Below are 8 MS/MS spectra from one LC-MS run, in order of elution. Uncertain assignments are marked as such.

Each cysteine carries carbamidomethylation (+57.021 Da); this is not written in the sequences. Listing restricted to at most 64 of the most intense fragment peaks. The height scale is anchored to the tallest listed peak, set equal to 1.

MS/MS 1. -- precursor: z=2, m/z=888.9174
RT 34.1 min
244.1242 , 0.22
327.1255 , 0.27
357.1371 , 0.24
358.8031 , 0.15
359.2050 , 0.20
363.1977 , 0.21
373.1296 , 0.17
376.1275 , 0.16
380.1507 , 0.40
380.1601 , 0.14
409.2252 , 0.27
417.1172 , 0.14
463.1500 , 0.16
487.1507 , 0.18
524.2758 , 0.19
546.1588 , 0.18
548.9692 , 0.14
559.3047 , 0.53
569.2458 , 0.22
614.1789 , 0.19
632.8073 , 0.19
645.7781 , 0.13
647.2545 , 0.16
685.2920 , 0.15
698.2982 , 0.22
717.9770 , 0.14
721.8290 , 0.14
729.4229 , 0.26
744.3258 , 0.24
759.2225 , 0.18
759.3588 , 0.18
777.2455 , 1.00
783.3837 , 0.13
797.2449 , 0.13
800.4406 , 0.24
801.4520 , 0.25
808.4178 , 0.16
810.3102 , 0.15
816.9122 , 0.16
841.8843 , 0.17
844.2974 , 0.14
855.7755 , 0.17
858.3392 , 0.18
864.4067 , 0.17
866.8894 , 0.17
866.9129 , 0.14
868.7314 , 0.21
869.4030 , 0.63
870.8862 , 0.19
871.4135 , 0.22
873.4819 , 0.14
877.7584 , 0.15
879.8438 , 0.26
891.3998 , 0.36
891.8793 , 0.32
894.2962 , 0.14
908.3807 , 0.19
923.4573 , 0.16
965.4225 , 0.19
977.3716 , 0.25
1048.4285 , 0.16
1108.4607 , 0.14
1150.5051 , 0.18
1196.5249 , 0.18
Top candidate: TAAETDMDAAAGLPVSTR
ID confidence: low
Matched peaks: 729.4229 is y7, 977.3716 is b10, 363.1977 is y3, 1048.4285 is b11

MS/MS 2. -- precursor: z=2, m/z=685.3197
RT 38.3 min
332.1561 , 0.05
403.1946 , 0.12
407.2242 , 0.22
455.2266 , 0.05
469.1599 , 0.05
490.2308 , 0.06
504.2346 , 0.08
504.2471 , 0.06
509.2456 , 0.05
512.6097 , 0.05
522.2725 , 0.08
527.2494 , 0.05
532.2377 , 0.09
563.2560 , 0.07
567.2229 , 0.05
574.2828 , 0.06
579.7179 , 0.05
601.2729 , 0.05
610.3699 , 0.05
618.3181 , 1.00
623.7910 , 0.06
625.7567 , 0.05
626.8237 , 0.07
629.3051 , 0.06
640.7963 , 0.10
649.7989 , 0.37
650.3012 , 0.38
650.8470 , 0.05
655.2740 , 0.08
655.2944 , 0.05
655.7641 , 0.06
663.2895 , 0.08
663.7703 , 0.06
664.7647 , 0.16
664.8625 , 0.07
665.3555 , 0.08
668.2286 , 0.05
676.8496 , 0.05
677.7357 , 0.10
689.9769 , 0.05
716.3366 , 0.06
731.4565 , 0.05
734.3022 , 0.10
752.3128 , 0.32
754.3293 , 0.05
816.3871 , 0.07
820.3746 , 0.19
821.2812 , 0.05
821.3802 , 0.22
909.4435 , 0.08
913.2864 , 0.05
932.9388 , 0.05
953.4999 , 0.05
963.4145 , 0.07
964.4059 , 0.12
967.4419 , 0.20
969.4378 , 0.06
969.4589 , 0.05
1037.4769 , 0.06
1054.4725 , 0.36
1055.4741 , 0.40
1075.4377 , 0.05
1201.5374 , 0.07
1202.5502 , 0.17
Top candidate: APFSFSDPNPYK
ID confidence: high
Modifications: none | Monoisotopic mass: 1368.6350 Da | Stretches of unproven order: S6-D7, P8-N9, P10-K12
Matched peaks: 618.3181 is y5, 1055.4741 is y9 isotope, 650.3012 is y11^2 isotope, 649.7989 is y11^2, 1054.4725 is y9, 752.3128 is b7, 407.2242 is y3, 967.4419 is y8, 820.3746 is y7, 403.1946 is b4, 640.7963 is y11-H2O^2, 734.3022 is b7-H2O, 504.2346 is y4-NH3, 1201.5374 is y10, 963.4145 is b9, 332.1561 is internal PFS, 601.2729 is y10^2

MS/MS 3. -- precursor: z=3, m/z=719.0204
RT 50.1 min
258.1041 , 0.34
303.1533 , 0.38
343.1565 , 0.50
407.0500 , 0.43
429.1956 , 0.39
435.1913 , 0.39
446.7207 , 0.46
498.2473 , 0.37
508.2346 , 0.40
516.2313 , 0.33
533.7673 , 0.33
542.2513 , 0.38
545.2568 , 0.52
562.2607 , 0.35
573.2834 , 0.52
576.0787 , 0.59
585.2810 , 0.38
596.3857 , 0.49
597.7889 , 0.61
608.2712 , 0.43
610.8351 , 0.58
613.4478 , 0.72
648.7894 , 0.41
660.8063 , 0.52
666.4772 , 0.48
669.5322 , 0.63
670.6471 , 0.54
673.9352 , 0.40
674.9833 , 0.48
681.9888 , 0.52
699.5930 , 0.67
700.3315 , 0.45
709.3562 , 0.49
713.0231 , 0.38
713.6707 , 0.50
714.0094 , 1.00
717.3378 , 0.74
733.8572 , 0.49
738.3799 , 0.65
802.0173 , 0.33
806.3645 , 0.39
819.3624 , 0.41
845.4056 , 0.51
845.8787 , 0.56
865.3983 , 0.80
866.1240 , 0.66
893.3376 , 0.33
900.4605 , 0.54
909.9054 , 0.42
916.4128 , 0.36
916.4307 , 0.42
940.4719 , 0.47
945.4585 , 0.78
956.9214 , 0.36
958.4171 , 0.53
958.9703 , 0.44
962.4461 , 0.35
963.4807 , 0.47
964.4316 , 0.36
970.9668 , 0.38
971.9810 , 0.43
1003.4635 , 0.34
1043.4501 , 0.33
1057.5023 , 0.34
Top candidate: QHLSNHVTNSLADLEAFMK
ID confidence: low
Matched peaks: 945.4585 is y17^2, 717.3378 is b6, 738.3799 is y6, 845.4056 is y15^2, 709.3562 is b13^2, 700.3315 is b13-H2O^2, 608.2712 is y5-NH3, 713.0231 is precursor-H2O^3, 562.2607 is b5-H2O

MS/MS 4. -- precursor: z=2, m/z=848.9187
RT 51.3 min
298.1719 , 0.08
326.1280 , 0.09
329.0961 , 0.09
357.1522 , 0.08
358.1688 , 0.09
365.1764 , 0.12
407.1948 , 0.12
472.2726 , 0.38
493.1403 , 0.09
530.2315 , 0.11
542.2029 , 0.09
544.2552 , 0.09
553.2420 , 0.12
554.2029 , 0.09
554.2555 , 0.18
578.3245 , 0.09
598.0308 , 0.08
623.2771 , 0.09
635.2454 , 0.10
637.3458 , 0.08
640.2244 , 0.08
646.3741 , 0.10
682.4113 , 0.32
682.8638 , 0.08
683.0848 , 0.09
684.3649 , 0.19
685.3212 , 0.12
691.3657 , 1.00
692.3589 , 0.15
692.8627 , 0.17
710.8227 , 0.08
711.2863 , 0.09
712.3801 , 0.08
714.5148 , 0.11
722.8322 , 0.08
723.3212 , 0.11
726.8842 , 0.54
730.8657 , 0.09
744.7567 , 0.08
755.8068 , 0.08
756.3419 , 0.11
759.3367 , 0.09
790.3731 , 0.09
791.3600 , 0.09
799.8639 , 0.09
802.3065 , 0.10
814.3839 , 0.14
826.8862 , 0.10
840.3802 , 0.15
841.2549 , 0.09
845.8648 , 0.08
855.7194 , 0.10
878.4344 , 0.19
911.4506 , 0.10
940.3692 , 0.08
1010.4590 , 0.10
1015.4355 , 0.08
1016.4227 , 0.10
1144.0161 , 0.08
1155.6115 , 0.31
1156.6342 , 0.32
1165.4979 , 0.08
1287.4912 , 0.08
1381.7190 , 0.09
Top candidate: DEAPEPTQFPIPEVK
ID confidence: fairly high
Modifications: none | Monoisotopic mass: 1695.8356 Da | Stretches of unproven order: D1-E2, P4-E5, P6-F9, P10-I11, P12-K15
Matched peaks: 691.3657 is y12^2, 726.8842 is y13^2, 472.2726 is y4, 682.4113 is y6, 1155.6115 is y10, 684.3649 is internal PTQFPI, 578.3245 is y10^2, 542.2029 is b5, 1381.7190 is y12, 682.8638 is y12-NH3^2, 1015.4355 is b9

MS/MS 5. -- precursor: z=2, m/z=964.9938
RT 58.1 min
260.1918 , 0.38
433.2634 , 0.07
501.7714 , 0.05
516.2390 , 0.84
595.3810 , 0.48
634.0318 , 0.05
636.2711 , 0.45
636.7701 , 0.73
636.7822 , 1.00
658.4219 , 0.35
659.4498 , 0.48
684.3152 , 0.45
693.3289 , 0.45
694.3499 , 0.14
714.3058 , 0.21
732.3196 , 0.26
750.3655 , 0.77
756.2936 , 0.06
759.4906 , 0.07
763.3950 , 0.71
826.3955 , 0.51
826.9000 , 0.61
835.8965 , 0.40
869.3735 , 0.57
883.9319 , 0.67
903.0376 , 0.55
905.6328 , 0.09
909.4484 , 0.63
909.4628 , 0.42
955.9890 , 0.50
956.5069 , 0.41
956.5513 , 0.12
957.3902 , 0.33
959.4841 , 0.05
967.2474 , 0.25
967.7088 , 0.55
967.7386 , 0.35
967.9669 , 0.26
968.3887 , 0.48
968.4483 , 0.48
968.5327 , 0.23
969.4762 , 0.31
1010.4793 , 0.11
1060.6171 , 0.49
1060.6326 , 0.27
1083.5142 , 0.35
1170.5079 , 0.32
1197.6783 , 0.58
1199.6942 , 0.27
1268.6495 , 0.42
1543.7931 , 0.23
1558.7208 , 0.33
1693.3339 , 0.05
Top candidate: ICIESEHSVDTLLATLK
ID confidence: fairly high
Modifications: only the fixed ones | Monoisotopic mass: 1927.9925 Da | Stretches of unproven order: I1-E4, S5-E6, S8-D10, L12-T15, L16-K17
Matched peaks: 516.2390 is b4, 763.3950 is y14-NH3^2, 826.9000 is b15-H2O^2 isotope, 1197.6783 is y11, 869.3735 is b7, 826.3955 is b15-H2O^2, 955.9890 is precursor-H2O^2, 636.2711 is b11^2, 956.5069 is precursor-NH3^2, 260.1918 is y2, 1170.5079 is b10, 1060.6326 is y10, 732.3196 is b6, 714.3058 is b6-H2O, 956.5513 is y9-NH3, 759.4906 is y7

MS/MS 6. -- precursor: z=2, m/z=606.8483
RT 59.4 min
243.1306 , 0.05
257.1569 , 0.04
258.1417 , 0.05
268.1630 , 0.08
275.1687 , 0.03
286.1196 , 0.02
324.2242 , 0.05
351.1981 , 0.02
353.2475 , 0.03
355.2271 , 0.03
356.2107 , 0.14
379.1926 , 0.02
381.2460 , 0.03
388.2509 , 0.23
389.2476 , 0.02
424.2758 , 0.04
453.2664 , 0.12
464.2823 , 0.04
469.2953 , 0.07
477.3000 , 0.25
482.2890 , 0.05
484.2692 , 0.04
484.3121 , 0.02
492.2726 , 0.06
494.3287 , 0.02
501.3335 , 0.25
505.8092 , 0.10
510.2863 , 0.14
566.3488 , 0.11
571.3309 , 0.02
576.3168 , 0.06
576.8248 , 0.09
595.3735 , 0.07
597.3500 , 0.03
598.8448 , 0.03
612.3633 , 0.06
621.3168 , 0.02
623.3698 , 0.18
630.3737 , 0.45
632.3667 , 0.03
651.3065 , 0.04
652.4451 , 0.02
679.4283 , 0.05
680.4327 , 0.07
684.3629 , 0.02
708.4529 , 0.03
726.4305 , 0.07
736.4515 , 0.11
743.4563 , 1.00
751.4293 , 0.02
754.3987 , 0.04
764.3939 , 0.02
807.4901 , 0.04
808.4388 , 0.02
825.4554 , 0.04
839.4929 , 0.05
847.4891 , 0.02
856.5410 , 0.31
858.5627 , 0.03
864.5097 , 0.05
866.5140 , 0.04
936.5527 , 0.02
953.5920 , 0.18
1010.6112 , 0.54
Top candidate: AMGPILEILQK
ID confidence: high
Modifications: none | Monoisotopic mass: 1211.6948 Da | Stretches of unproven order: Q10-K11
Matched peaks: 743.4563 is y6, 1010.6112 is y9, 630.3737 is y5, 856.5410 is y7, 501.3335 is y4, 477.3000 is y8^2, 388.2509 is y3, 953.5920 is y8, 453.2664 is internal PILE, 566.3488 is internal PILEI, 505.8092 is y9^2, 268.1630 is internal GPI, 726.4305 is y6-NH3, 469.2953 is internal ILEI, 612.3633 is y5-H2O, 258.1417 is y2-NH3, 679.4283 is internal PILEIL, 243.1306 is internal LE, 324.2242 is internal PIL, 484.2692 is internal EILQ, 257.1569 is y2-H2O, 275.1687 is y2, 355.2271 is internal ILQ, 381.2460 is internal GPIL, 286.1196 is internal MGP, 484.3121 is y4-NH3, 571.3309 is y10^2

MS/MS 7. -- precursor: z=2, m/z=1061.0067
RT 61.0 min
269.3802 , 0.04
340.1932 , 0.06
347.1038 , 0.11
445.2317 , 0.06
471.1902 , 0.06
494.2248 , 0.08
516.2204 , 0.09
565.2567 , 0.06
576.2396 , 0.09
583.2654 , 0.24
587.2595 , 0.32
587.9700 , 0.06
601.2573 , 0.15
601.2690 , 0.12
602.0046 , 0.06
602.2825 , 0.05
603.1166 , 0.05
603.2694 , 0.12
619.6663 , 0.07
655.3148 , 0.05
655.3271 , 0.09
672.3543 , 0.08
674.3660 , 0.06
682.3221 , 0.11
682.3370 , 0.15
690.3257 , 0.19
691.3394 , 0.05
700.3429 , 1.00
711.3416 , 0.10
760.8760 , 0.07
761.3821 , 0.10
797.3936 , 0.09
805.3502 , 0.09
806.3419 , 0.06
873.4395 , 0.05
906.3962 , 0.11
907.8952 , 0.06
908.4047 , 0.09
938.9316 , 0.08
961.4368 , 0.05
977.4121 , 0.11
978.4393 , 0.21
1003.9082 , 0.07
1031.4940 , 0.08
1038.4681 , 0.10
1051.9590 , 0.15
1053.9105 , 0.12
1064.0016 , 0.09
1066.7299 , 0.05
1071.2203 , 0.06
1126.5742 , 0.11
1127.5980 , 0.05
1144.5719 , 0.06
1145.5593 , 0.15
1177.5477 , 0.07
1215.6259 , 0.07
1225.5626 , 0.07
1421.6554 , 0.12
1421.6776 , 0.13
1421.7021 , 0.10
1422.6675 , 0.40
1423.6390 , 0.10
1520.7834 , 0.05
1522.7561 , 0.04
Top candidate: ALDATEVPFSIATDNLQCR
ID confidence: high
Modifications: only the fixed ones | Monoisotopic mass: 2120.0208 Da | Stretches of unproven order: A1-E6, N15-R19
Matched peaks: 700.3429 is b7, 583.2654 is b6-H2O, 690.3257 is y5, 682.3370 is b7-H2O, 1421.6776 is y12, 601.2690 is b6, 1126.5742 is b11-H2O, 906.3962 is y7, 711.3416 is y12^2, 761.3821 is y13^2 isotope, 805.3502 is y6, 797.3936 is b8, 516.2204 is internal NLQC, 1031.4940 is b10, 760.8760 is y13^2, 1215.6259 is b12, 1177.5477 is y10, 1144.5719 is b11

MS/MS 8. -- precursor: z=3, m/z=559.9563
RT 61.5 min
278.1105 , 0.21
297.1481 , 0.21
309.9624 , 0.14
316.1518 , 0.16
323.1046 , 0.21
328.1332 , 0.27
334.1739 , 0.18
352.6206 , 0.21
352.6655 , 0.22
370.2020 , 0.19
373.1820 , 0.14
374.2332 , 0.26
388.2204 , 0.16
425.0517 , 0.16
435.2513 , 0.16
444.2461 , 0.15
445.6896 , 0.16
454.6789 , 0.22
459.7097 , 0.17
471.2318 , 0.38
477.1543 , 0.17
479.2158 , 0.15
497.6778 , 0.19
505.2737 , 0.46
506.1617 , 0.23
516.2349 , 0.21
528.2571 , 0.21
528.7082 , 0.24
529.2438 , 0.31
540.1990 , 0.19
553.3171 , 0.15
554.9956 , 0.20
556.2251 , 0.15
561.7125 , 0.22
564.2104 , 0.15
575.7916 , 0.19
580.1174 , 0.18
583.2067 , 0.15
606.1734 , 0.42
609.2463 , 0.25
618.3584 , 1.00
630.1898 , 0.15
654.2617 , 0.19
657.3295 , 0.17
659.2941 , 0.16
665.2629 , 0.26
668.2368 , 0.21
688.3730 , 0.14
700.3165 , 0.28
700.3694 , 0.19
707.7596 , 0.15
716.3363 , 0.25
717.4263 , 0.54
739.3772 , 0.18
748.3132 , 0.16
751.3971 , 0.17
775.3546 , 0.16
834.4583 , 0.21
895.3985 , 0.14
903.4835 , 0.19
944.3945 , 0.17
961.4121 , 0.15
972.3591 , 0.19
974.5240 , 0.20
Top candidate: NFINTNAADVIMGVAK
ID confidence: fairly high
Modifications: none | Monoisotopic mass: 1676.8556 Da | Stretches of unproven order: N1-N6, A8-D9, G13-K16
Matched peaks: 618.3584 is y6, 717.4263 is y7, 505.2737 is y5, 471.2318 is b4-H2O, 374.2332 is y4, 974.5240 is y10, 903.4835 is y9, 944.3945 is b9-NH3, 775.3546 is b7, 961.4121 is b9

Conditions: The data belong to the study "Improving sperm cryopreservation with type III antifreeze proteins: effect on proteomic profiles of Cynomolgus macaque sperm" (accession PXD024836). Washed sperm were sonicated in lysis buffer, and protein was quantified by BCA and digested with trypsin. Peptides were separated on a 25 cm C18 column with a nanoElute UHPLC and analysed label-free on a timsTOF Pro in PASEF mode. Recorded for this sample: organism: Macaca fascicularis; material: sperm. The peptides result from digestion with trypsin. Mass spectrometer: timsTOF Pro.